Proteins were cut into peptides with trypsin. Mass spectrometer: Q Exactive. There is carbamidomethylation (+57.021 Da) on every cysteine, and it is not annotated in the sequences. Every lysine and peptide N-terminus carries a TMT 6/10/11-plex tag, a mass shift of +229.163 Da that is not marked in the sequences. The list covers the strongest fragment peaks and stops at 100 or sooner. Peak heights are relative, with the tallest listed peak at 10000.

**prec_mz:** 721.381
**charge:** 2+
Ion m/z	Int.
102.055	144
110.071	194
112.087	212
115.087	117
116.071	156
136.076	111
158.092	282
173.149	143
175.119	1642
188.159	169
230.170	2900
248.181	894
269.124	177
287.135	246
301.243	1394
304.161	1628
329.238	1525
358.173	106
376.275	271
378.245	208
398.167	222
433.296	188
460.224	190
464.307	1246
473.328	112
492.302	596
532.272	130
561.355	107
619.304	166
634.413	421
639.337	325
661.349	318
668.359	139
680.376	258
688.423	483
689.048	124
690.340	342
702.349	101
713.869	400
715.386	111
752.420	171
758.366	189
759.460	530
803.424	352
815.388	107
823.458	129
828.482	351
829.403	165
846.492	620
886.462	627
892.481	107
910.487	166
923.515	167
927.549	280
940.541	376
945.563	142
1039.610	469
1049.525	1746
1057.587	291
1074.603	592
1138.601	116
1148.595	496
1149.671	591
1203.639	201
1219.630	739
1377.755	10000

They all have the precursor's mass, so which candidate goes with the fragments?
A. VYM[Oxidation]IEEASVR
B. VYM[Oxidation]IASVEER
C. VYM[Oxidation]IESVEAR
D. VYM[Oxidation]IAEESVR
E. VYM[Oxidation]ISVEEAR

It's B: VYM[Oxidation]IASVEER.

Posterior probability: 99%
Ion assignments: imm E (102.055), imm R-NH3 (112.087), imm Y (136.076), y1-NH3 (158.092), y1 (175.119), intact tag (230.170), y2-NH3 (287.135), a1 (301.243), y2 (304.161), b1 (329.238), a2 (464.307), b2 (492.302), y4 (532.272), y5 (619.304), b3 (639.337), b4-CH4SO (688.423), y6 (690.340), b4 (752.420), b5-CH4SO (759.460), y7 (803.424), b5 (823.458), b6-CH4SO (846.492), y8-CH4SO (886.462), b6-H2O (892.481), b6 (910.487), b7-CH4SO (945.563), y9-CH4SO (1049.525), b8-CH4SO (1074.603), b8 (1138.601), b9-CH4SO (1203.639)